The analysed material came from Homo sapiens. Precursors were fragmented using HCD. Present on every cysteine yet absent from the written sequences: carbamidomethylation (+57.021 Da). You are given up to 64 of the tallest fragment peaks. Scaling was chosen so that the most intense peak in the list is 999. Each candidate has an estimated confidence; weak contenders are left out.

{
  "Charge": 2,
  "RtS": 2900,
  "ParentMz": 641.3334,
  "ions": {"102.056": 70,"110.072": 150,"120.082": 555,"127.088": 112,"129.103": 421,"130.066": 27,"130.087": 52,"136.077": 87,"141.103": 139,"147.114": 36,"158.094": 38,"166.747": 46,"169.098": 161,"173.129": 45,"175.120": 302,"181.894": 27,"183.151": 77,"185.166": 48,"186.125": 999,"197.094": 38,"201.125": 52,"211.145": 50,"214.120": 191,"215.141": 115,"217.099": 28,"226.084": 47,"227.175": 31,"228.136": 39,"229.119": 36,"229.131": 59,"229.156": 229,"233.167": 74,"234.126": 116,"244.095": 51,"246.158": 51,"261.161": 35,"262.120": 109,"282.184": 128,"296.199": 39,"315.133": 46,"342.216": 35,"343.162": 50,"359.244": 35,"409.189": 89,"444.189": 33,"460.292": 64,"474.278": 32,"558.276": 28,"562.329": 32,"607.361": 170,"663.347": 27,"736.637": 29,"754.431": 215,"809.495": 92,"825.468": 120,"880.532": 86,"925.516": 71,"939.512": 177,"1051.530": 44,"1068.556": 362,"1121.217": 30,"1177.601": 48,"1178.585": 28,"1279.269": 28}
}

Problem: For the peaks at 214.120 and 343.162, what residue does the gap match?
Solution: The match is glutamate (E): gap 129.042, residue mass 129.043.

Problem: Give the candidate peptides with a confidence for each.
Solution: NVENAFFTLAR
Est. probability: 99%
Next best: -

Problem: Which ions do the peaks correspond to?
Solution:
175.12	y1
246.16	y2
359.24	y3
460.29	y4
607.36	y5
754.43	y6
825.47	y7
939.51	y8
1068.56	y9
214.12	b2
343.16	b3
158.09	y1-17
229.13	y2-17
342.22	y3-17
1051.53	y9-17
197.09	b2-17
186.13	a2
201.13	int. VE-28
215.14	int. TL
226.08	int. EN-18
229.12	int. VE
244.10	int. EN
315.13	int. ENA
102.06	imm(E)
120.08	imm(F)

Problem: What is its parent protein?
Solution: Ras-related protein Rab-8A (RAB8A, P61006), residues 157 to 167.

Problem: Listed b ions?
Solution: b2 and b3.